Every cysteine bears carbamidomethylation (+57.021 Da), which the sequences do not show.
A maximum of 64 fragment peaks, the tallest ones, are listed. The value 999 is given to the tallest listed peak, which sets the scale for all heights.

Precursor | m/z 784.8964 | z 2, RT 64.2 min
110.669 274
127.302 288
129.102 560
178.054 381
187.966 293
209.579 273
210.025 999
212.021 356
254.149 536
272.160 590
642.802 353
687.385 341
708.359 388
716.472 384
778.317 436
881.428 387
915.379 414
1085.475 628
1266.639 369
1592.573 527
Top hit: ATVLVAVHDCAQER (good)
PTMs: only the fixed ones; Molecular formula: C65H109N21O22S; Theoretical neutral mass: 1567.7777 Da; Error: +0.4 ppm; Share of listed intensity explained: 30%; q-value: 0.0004; Protein match: Uncharacterized protein (LtaPh_3431100, A0A640KRZ0); Residues: 428-441; Organism: Leishmania tarentolae; Observed mass: 1567.778 Da; Residues the ladder does not order: A1-V3, L4-V5, A6-V7, D9-R14
Matched peaks:
1085.475 → y(9)
272.160 → b(3)
254.149 → b(3)-H2O
778.317 → y(6)
915.379 → y(7)

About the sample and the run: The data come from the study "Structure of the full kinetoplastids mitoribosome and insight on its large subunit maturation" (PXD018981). Organisms in this study: Leishmania tarentolae and Trypanosoma cruzi cruzi. Cryo-EM study of mitoribosomes purified from the kinetoplastid parasites Leishmania tarentolae and Trypanosoma cruzi. Proteomics of the purified mitoribosome samples identifies their protein composition. The two species are analysed separately, without a treatment comparison. Enzyme: trypsin. Data were collected with HCD fragmentation on Q Exactive.